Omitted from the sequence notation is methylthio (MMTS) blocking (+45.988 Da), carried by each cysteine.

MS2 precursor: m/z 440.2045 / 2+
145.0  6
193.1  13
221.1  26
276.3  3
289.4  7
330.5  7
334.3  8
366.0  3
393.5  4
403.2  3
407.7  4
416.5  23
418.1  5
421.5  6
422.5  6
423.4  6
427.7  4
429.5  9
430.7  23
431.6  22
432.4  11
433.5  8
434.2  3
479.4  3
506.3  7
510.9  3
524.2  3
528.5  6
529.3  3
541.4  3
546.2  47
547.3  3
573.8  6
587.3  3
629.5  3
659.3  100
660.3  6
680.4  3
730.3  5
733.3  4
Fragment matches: y2 = 276.3, y5 = 546.2, y6 = 659.3, y7 = 730.3, b2 = 221.1, b7 = 733.3, b6-NH3 = 587.3, a2 = 193.1, y5 isotope = 547.3, y6 isotope = 660.3
Best hit: CAINGVEK
Confidence: very strong, 99%
Calculated mass: 878.3990 Da
Intensity explained: 50%
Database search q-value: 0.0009
Order not shown by the fragments: N4-V6

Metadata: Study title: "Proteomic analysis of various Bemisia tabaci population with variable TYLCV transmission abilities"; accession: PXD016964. Taxon: Bemisia tabaci. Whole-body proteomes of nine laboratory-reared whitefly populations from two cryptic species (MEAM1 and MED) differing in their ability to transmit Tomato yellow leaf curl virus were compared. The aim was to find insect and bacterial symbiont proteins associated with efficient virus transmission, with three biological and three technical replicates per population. The peptides come from proteins digested with trypsin. The spectra were recorded on LTQ Orbitrap Velos. Low-resolution MS/MS; allow 0.5 m/z on fragment masses.